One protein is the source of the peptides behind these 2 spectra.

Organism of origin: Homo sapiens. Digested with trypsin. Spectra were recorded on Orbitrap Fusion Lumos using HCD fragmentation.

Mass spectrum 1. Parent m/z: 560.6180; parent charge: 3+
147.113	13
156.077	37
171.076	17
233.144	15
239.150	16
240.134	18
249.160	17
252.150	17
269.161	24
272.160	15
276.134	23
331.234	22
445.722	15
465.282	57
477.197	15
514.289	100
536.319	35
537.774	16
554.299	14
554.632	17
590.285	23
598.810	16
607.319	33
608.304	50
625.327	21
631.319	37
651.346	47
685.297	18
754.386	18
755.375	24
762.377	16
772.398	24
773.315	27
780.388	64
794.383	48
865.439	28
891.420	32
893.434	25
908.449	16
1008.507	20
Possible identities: {"QKPDGVFQEDAPVIH": 0.99}
Peak assignments: y7+ at 780.388 | y4+ at 465.282 | b6-NH3+ at 608.304 | y6+ at 651.346 | y1+ at 156.077 | y5+ at 536.319 | b6-H2O+ at 607.319 | y8-NH3+ at 891.420 | b7+ at 772.398 | y2+ at 269.161 | b7-NH3+ at 755.375 | internal FQ at 276.134 | b6+ at 625.327 | b7-H2O+ at 754.386 | b2-NH3+ at 240.134 | b2-H2O+ at 239.150 | y8+ at 908.449 | y7-H2O+ at 762.377 | y8-H2O++ at 445.722 | y4++ at 233.144

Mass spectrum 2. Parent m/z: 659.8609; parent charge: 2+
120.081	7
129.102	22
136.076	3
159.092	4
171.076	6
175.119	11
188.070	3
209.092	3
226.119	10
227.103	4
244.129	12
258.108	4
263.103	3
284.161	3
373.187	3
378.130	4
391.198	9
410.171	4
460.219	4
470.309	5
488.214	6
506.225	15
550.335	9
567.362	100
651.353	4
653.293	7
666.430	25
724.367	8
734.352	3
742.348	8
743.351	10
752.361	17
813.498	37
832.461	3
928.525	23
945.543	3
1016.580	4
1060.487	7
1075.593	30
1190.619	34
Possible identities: {"KDFDFVPPVVR": 0.99}
Peak assignments: y5+ at 567.362 | y7+ at 813.498 | y10+ at 1190.619 | y9+ at 1075.593 | y6+ at 666.430 | y8+ at 928.525 | b6+ at 752.361 | b4+ at 506.225 | b2+ at 244.129 | y1+ at 175.119 | b2-H2O+ at 226.119 | b3+ at 391.198 | y5-NH3+ at 550.335 | a6+ at 724.367 | b5+ at 653.293 | imm. F at 120.081 | b4-H2O+ at 488.214 | y4+ at 470.309 | internal DFD at 378.130 | internal FDF at 410.171 | parent-NH3++ at 651.353 | b2-NH3+ at 227.103 | internal DF at 263.103 | b3-H2O+ at 373.187 | b6-H2O+ at 734.352

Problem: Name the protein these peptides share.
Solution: Complement C3 (C3, P01024).